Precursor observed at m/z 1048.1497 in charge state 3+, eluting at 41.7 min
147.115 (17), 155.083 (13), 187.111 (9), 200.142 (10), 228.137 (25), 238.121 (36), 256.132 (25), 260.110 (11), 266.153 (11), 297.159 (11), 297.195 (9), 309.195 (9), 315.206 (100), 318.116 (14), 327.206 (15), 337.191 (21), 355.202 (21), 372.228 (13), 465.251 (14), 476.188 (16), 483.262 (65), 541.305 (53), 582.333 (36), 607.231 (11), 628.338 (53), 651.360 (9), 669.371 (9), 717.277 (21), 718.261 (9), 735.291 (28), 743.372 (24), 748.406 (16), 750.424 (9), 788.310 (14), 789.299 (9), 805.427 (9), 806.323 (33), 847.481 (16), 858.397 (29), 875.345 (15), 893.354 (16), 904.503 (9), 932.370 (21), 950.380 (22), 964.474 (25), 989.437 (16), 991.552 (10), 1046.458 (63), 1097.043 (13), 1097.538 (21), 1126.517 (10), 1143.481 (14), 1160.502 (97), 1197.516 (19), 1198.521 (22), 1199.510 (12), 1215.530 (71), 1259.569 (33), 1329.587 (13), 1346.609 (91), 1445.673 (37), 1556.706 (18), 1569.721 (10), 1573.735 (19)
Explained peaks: 147.12 = y1 +K | 315.21 = y3 +PA | 541.31 = y5 +PE | 628.34 = y6 +S | 743.37 = y7 +D | 858.40 = y8 +D | 989.44 = y9 +M | 1046.46 = y10 +G | 1160.50 = y11 +N | 1259.57 = y12 +V | 1346.61 = y13 +S | 1445.67 = y14 +V | 1573.74 = y15 +Q | 964.47 = y19^2+ | 1097.04 = y22^2+ +PPA | 476.19 = b5 | 607.23 = b6 +M | 735.29 = b7 +Q | 806.32 = b8 +A | 893.35 = b9 +S | 950.38 = b10 +G | 1215.53 = b13 +PPA | 1569.72 = b17 | 200.14 = y2-18 | 297.20 = y3-18 | 1143.48 = y11-17 | 1329.59 = y13-17 | 1556.71 = y15-17 | 717.28 = b7-18 | 718.26 = b7-17 | 788.31 = b8-18 | 789.30 = b8-17 | 875.35 = b9-18 | 932.37 = b10-18 | 1197.52 = b13-18 | 155.08 = int(GP) | 187.11 = int(VS) | 228.14 = int(VQ) | 238.12 = int(PGT-18) | 256.13 = int(PGT) | 260.11 = int(MQ) | 266.15 = int(PPA) | 318.12 = int(MGE) | 327.21 = int(VQV) | 355.20 = int(PGTV) | 483.26 = int(PGTVQ) | 582.33 = int(PGTVQV) | 1097.54 = y22^2+ isotope | 1198.52 = b13-18 isotope
Candidate: ASMGEMQASGPPAPGTVQVSVNGMDDSPEPAK
Conf.: 99%
Theoretical neutral mass: 3141.4053 Da; Mass error: +7.0 ppm; Intensity explained: 89%; Protein: Pleckstrin homology domain-containing family O member 2 (PLEKHO2, Q8TD55); Order taken from the database: A1-E5, P11-A13, P14-V17, P28-E29, P30-A31

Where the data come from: Organism: Homo sapiens. Peptides were generated by digestion with trypsin. The fragmentation method was HCD.